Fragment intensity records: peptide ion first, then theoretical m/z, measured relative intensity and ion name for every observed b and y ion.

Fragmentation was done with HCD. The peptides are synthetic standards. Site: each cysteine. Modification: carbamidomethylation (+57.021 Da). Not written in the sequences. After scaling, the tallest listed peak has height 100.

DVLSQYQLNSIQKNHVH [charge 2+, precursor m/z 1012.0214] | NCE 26
934.487  100 (b16^2+)
884.952  74 (b15^2+)
848.432  48 (y14^2+)
156.077  42 (y1)
1076.560  38 (y9)
904.974  35 (y15^2+)
215.103  32 (b2)
328.187  30 (b3)
255.145  29 (y2)
1189.644  26 (y10)
962.517  24 (y8)
634.342  23 (y5)
762.401  23 (y6)
392.204  20 (y3)
706.341  20 (b6)
954.508  20 (y16^2+)
506.247  18 (y4)
740.886  18 (y12^2+)
1317.702  18 (y11)
947.483  17 (b8)
1480.766  15 (y12)
415.219  14 (b4)
804.916  14 (y13^2+)
834.399  14 (b7)
543.277  12 (b5)
875.485  12 (y7)
659.355  6 (y11^2+)
1061.526  5 (b9)
1148.558  5 (b10)
1631.839  5 (b14)
1695.856  5 (y14)
1867.966  5 (b16)
1261.642  3 (b11)
1608.824  3 (y13)
1768.898  3 (b15)

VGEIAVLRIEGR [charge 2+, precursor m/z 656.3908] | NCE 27
232.140  100 (y2)
1080.641  74 (b10)
513.825  60 (y9^2+)
286.140  18 (b3)
175.119  14 (y1)
470.261  9 (b5)
838.515  8 (b8)
1137.663  8 (b11)
474.267  7 (y4)
399.224  6 (b4)
569.329  5 (b6)
606.857  5 (y11^2+)
1155.684  5 (y10)
157.097  4 (b2)
578.346  4 (y10^2+)
743.452  4 (y6)
361.183  3 (y3)

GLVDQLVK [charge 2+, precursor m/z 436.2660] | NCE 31
701.419  100 (y6)
602.351  75 (y5)
171.113  33 (b2)
147.113  24 (y1)
487.324  22 (y4)
246.181  19 (y2)
359.265  10 (y3)
270.181  5 (b3)
351.213  4 (y6^2+)

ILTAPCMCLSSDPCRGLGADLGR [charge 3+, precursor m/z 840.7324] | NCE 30
1061.469  100 (y19^2+)
1147.531  40 (b10)
586.304  39 (y11^2+)
227.175  23 (b2)
345.224  18 (y3)
1096.987  16 (y20^2+)
328.223  15 (b3)
1171.600  15 (y11)
867.406  11 (y16^2+)
932.927  10 (y17^2+)
1012.942  10 (y18^2+)
730.849  8 (y14^2+)
787.384  7 (b7)
175.119  4 (y1)
399.260  3 (b4)
687.333  2 (y13^2+)
1060.499  1 (b9)

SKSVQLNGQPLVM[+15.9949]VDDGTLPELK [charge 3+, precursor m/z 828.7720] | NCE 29
486.292  100 (y4)
987.499  68 (y9)
942.500  64 (b9)
1233.603  54 (y11)
771.908  53 (y14^2+)
1086.568  42 (y10)
757.445  34 (y7)
872.472  28 (y8)
260.197  21 (y2)
1332.672  20 (y12)
1152.637  18 (b11)
1169.602  18 (b22^2+)
520.280  14 (b10^2+)
530.293  12 (b5)
617.305  12 (y11^2+)
1251.706  12 (b12)
147.113  11 (y1)
216.134  11 (b2)
643.377  11 (b6)
471.754  10 (b9^2+)
576.822  7 (b11^2+)
626.356  7 (b12^2+)
402.235  6 (b4)
599.376  6 (y5)
1542.808  6 (y14)
699.874  5 (b13^2+)
407.725  4 (b8^2+)
666.839  4 (y12^2+)
814.442  4 (b8)
1398.741  4 (b13)

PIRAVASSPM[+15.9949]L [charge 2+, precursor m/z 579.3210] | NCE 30
782.452  100 (b8)
376.190  87 (y3)
608.388  25 (b6)
513.774  20 (b10^2+)
695.420  17 (b7)
537.351  14 (b5)
440.256  12 (b9^2+)
279.137  11 (y2)
463.222  8 (y4)
132.102  7 (y1)
1026.540  7 (b10)
391.730  6 (b8^2+)
367.245  3 (b3)
438.282  2 (b4)
1060.582  2 (y10)

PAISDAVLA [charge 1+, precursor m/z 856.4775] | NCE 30
555.277  100 (b6)
654.346  74 (b7)
282.181  58 (b3)
169.097  56 (b2)
484.240  50 (b5)
369.213  32 (b4)
767.430  16 (b8)
203.139  3 (y2)

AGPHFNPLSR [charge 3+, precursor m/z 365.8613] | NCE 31
262.151  100 (y2)
472.288  74 (y4)
375.235  59 (y3)
733.399  40 (y6)
236.648  35 (y4^2+)
624.289  35 (b6)
175.119  32 (y1)
435.733  27 (y7^2+)
586.331  17 (y5)
129.066  16 (b2)
510.246  15 (b5)
363.178  12 (b4)
870.458  11 (y7)
361.174  4 (b7^2+)
512.770  4 (y9^2+)
484.259  3 (y8^2+)
226.119  2 (b3)
312.648  2 (b6^2+)

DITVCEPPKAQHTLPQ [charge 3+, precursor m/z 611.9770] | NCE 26
244.129  100 (y2)
803.406  32 (y14^2+)
229.118  28 (b2)
703.348  20 (y12^2+)
147.076  18 (y1)
558.812  15 (y10^2+)
330.166  12 (b3)
752.882  10 (y13^2+)
357.213  6 (y3)
1116.616  6 (y10)
794.416  4 (y7)
623.333  3 (y11^2+)
795.901  3 (b14^2+)
844.427  3 (b15^2+)
595.320  2 (y5)
723.378  2 (y6)
739.359  2 (b13^2+)
1019.563  1 (y9)

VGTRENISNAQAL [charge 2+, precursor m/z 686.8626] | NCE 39
657.331  100 (b6)
971.490  91 (b9)
132.102  77 (y1)
770.416  67 (b7)
1042.528  57 (b10)
857.448  53 (b8)
203.139  47 (y2)
521.767  44 (b10^2+)
486.249  20 (b9^2+)
414.246  19 (b4)
429.227  16 (b8^2+)
1170.586  16 (b11)
543.289  14 (b5)
385.711  13 (b7^2+)
157.097  10 (b2)
329.169  7 (b6^2+)
331.198  6 (y3)
621.315  5 (b12^2+)
258.145  2 (b3)

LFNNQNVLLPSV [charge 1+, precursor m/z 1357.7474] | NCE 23
1056.584  100 (b9)
943.500  27 (b8)
830.416  17 (b7)
731.347  3 (b6)
1240.668  3 (b11)
617.304  2 (b5)
1153.636  2 (b10)

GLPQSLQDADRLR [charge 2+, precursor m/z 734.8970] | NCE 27
649.844  100 (y11^2+)
444.304  39 (y3)
630.368  25 (y5)
175.119  13 (y1)
1025.490  10 (b10)
839.426  7 (b8)
1294.675  7 (b12)
596.340  5 (b6)
288.203  4 (y2)
537.289  4 (y9^2+)
706.386  4 (y12^2+)
724.399  3 (b7)
745.395  3 (y6)
171.113  2 (b2)
396.224  2 (b4)
483.256  2 (b5)
873.454  2 (y7)
1073.570  2 (y9)
1181.591  2 (b11)
1298.681  2 (y11)

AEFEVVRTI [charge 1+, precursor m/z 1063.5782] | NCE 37
477.198  100 (b4)
201.087  75 (b2)
348.155  65 (b3)
576.266  31 (b5)
863.499  29 (y7)
587.388  22 (y5)
831.436  18 (b7)
389.251  14 (y3)
488.319  11 (y4)
233.150  9 (y2)
675.335  6 (b6)
932.484  6 (b8)
716.430  5 (y6)

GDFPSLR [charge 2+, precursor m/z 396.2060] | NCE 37
472.288  100 (y4)
375.235  39 (y3)
175.119  27 (y1)
236.648  22 (y4^2+)
619.356  10 (y5)
288.203  6 (y2)
173.056  5 (b2)